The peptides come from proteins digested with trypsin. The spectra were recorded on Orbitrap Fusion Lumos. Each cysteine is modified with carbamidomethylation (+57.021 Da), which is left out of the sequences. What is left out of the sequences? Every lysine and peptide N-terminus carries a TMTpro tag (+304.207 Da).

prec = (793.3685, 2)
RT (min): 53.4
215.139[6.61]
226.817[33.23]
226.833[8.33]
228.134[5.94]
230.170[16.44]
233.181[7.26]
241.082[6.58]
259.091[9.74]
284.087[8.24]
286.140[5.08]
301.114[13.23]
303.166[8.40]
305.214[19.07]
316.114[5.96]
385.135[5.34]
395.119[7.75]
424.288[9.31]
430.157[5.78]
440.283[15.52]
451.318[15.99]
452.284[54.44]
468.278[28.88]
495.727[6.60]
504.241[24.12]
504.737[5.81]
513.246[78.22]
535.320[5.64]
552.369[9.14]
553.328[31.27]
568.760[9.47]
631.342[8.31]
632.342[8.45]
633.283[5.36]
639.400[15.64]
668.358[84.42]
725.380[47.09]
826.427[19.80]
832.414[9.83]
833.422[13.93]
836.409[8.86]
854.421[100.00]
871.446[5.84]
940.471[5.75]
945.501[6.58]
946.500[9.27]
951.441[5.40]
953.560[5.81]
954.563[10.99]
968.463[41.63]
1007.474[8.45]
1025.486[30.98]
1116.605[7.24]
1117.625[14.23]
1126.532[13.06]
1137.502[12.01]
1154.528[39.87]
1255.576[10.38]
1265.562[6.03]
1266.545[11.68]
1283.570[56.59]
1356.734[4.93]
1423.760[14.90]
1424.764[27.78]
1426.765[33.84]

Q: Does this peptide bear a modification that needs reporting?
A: Modifications to report: none.

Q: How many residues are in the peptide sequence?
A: It has 12 residues.

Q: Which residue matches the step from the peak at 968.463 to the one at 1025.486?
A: A residue mass of 57.021, that of glycine (G), matches the observed gap of 57.023.

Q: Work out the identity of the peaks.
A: internal IN = 228.134, internal EE-H2O = 241.082, internal EE = 259.091, y3-NH3 = 286.140, internal GEN = 301.114, y3 = 303.166, cleaved tag = 305.214, internal GEE = 316.114, a1 = 424.288, internal ENGE = 430.157, b1 = 452.284, b2-H2O = 535.320, b2 = 553.328, b3 = 668.358, b4 = 725.380, a5 = 826.427, b5-H2O = 836.409, b5 = 854.421, a6 = 940.471, b6-NH3 = 951.441, b6 = 968.463, b7-H2O = 1007.474, b7 = 1025.486, a8 = 1126.532, b8-NH3 = 1137.502, b8 = 1154.528, a9 = 1255.576, b9-H2O = 1265.562, b9-NH3 = 1266.545, b9 = 1283.570

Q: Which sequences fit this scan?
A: FTDGENGEEING
Chance of being right: 99%
Probably co-isolated: YYGGSISTK/2 at m/z 792.45, with y1 = 451.318, y2 = 552.369, b2 = 631.342, y3 = 639.400, b5 = 832.414, b6 = 945.501, y7 = 953.560